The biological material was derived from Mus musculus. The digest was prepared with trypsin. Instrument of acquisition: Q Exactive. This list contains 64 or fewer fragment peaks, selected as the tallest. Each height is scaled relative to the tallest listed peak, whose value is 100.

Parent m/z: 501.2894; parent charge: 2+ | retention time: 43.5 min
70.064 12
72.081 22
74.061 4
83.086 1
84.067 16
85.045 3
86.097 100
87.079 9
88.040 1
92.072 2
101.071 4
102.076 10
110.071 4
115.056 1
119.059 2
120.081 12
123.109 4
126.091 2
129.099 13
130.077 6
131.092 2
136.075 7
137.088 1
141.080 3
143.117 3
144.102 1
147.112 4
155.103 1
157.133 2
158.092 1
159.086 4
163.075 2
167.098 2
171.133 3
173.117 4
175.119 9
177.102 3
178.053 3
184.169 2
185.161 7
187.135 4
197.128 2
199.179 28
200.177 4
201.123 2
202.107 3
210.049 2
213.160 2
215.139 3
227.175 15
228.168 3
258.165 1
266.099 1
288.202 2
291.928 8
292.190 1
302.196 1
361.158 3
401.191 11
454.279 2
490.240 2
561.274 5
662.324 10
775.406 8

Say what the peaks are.
y1+ = 175.119 | y3+ = 490.240 | y4+ = 561.274 | y5+ = 662.324 | y6+ = 775.406 | b2+ = 227.175 | y1-NH3+ = 158.092 | a2+ = 199.179 | int. IT-H2O = 197.128 | int. IT = 215.139 | imm(T) = 74.061 | imm(L/I) = 86.097

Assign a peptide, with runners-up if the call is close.
  LLITAWER (99%)